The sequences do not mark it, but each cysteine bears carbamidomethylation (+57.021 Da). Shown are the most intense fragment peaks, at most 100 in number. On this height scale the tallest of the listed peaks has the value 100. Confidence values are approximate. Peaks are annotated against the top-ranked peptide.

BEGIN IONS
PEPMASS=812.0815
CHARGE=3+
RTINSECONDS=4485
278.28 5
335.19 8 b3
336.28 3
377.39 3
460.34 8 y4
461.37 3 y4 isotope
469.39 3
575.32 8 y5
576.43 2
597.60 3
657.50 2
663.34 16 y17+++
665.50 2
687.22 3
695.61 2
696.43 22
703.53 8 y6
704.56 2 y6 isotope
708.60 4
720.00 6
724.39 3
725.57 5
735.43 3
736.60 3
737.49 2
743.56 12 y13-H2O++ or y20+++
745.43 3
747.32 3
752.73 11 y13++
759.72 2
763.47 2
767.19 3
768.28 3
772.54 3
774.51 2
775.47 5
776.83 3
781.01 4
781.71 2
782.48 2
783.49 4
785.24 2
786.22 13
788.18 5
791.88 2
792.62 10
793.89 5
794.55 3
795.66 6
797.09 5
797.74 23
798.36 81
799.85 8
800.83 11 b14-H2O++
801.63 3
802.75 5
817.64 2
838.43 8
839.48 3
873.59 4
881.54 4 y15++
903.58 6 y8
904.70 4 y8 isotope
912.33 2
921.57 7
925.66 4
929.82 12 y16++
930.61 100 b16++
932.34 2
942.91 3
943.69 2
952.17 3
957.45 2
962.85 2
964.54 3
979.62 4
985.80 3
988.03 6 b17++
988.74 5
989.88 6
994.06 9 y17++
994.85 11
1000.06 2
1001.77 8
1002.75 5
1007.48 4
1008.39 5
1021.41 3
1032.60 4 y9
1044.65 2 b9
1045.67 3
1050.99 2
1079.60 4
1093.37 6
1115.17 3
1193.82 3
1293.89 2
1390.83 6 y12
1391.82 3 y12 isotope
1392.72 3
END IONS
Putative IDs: {"(+43.01)-YAGLKPEELPTCESLKDTIAR": "probable, 85%", "something else": "unlikely, 15%"}
Modified residues: carbamylation on the N-terminus | Formula: C105H172N28O36S | Explained intensity: 37% | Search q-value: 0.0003 | Order not fixed by the main ion series: Y1-G3, P10-C12, S14-L15, T18-R21

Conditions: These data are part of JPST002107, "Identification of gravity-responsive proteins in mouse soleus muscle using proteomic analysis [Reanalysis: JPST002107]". The sample under study is from Mus musculus. The protease used was trypsin. Instrument = LTQ Orbitrap Elite. Low-resolution MS/MS; allow 0.5 m/z on fragment masses.